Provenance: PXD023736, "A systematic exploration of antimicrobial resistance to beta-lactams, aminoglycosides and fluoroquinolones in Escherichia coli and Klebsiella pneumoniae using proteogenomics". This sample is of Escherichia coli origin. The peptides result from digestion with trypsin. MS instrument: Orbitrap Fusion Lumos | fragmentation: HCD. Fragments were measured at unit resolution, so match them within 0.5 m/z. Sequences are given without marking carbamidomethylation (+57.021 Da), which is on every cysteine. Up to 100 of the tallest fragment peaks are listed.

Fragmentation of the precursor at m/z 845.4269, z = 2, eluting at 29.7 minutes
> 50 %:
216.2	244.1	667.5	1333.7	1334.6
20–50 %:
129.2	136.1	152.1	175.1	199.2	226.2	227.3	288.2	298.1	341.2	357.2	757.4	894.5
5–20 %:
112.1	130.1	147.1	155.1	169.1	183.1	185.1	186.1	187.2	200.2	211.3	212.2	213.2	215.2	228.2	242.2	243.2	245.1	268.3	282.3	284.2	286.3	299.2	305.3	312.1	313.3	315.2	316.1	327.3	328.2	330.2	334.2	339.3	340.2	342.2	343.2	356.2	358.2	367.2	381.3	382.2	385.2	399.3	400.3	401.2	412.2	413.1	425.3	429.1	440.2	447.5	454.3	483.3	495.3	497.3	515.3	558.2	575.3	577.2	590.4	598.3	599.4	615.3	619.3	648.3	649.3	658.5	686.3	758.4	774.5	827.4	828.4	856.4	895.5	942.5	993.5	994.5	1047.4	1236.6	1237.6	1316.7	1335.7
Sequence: NELPGGEVHAAW(kyn)HLR
Match probability: 0.85
Modifications: oxidation to kynurenine on W12 | Formula: C74H112N24O22 | Calculated mass: 1688.8383 Da | Error: +0.6 ppm | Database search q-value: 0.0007 | Protein: Probable ketoamine kinase YniA (yniA, P58065) | Measured neutral mass: 1688.839 Da | Residues whose order the peaks leave open: N1-E2, G6-E7
Annotation: 175.1 (y1), 216.2 (a2), 226.2 (b2-H2O), 244.1 (b2), 288.2 (y2), 357.2 (b3), 358.2 (b3 13C), 425.3 (y3), 454.3 (b4), 483.3 (a5), 497.3 (y8++), 590.4 (y10++), 598.3 (y4-NH3), 615.3 (y4), 667.5 (y12++), 686.3 (y5), 757.4 (y6), 758.4 (y6 13C), 894.5 (y7), 895.5 (y7 13C), 993.5 (y8), 994.5 (y8 13C), 1236.6 (y11), 1237.6 (y11 13C), 1316.7 (y12-NH3), 1333.7 (y12), 1334.6 (y12 13C)